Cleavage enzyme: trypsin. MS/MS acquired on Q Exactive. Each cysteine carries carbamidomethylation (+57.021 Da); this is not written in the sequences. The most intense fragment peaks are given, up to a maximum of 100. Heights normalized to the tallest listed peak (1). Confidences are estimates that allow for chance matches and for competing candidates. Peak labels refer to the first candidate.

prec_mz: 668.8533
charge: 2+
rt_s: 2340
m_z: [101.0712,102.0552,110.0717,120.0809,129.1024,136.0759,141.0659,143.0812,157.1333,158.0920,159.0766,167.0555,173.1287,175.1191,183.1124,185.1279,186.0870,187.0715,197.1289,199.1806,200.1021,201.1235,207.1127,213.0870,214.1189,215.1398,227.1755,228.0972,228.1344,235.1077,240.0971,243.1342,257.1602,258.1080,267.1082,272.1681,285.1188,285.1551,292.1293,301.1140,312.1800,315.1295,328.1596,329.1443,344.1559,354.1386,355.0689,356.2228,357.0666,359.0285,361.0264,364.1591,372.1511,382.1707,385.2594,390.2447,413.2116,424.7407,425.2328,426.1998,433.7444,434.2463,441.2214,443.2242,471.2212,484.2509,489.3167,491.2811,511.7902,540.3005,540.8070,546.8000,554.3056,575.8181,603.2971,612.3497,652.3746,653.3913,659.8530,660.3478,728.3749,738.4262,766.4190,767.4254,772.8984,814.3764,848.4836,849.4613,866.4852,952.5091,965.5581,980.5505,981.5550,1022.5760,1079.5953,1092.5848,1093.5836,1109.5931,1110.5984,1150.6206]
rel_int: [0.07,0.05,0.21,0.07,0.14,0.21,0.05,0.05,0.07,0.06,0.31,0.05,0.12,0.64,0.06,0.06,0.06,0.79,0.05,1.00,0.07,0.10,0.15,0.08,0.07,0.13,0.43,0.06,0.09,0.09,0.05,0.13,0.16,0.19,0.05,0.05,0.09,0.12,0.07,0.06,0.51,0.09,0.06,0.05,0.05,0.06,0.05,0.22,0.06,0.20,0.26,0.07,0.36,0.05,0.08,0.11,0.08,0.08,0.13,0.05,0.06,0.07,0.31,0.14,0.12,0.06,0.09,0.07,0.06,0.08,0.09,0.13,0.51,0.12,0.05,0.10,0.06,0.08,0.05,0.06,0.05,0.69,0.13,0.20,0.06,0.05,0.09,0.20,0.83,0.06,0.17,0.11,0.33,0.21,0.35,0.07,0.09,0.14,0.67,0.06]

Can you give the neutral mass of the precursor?
1335.692 Da, where the mass equals 2 times (m/z − 1.00728).

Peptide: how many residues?
13 residues long.

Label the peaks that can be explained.
- y1+ +R, 175.1191
- y2+ +H, 312.1800
- y3+ +E, 441.2214
- y4+ +I, 554.3056
- y6+ +AI, 738.4262
- y7+ +Q, 866.4852
- y7++, 433.7444
- y8+ +V, 965.5581
- y9+ +G, 1022.5760
- y9++, 511.7902
- y10+ +G, 1079.5953
- y10++, 540.3005
- y11++ +A, 575.8181
- b2+ +DA, 187.0715
- b3+ +A, 258.1080
- b4+ +G, 315.1295
- b5+ +G, 372.1511
- b6+ +V, 471.2212
- y1-NH3+, 158.0920
- y7-H2O+, 848.4836
- y7-NH3+, 849.4613
- y7-H2O++, 424.7407
- y7-NH3++, 425.2328
- b3-H2O+, 240.0971
- b5-H2O+, 354.1386
- a2+, 159.0766
- a5+, 344.1559
- a6+, 443.2242
- prec-H2O++, 659.8530
- int AA, 143.0812
- int AI-CO, 157.1333
- int AI, 185.1279
- int AGG, 186.0870
- int QA, 200.1021
- int GGV, 214.1189
- int IE-CO, 215.1398
- int VQ, 228.1344
- int IE, 243.1342
- int EH, 267.1082
- int GVQ, 285.1551
- Q immonium, 101.0712
- E immonium, 102.0552
- H immonium, 110.0717
- y10++ M+1, 540.8070

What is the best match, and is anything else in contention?
DAAGGVQAIIEHR, very high, 99%
Probable co-eluting peptide: LIELTNYVSKR [z=2] - b2+ 227.1755, y3+ 390.2447, y4+ 489.3167, y5+ 652.3746, y6+ 766.4190, y8+ 980.5505, y9+ 1109.5931